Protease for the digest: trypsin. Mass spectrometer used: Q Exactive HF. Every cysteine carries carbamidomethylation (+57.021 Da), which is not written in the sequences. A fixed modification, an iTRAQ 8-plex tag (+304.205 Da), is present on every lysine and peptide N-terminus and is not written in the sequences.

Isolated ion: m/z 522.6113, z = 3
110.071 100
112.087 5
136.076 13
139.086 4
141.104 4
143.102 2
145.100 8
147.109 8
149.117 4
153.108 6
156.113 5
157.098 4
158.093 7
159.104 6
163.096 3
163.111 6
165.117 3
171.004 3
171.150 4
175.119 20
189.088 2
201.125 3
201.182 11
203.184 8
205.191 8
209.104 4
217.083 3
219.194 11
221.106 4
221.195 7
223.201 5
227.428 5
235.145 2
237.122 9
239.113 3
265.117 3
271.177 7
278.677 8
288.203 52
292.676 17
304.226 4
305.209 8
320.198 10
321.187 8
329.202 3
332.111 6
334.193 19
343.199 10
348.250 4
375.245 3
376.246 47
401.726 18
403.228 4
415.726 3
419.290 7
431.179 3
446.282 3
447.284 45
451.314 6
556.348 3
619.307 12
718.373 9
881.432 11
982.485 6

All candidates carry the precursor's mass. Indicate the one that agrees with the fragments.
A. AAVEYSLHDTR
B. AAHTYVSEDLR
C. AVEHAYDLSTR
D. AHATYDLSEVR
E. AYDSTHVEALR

B fits best.

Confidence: high
Labelled peaks: [(110.071, "H immonium"), (112.087, "R-NH3 immonium"), (136.076, "Y immonium"), (158.093, "y_1-NH3"), (175.119, "y_1"), (189.088, "SE-CO internal"), (209.104, "AH internal"), (217.083, "SE internal"), (237.122, "TY-CO internal"), (239.113, "HT internal"), (265.117, "TY internal"), (271.177, "y_2-NH3"), (288.203, "y_2"), (292.676, "b_3++"), (332.111, "SED internal"), (334.193, "b_4-H2O++"), (343.199, "b_4++"), (348.250, "a_1"), (376.246, "b_1"), (403.228, "y_3"), (415.726, "b_5-H2O++"), (419.290, "a_2"), (431.179, "VSED internal"), (447.284, "b_2"), (556.348, "a_3"), (619.307, "y_5"), (718.373, "y_6"), (881.432, "y_7"), (982.485, "y_8")]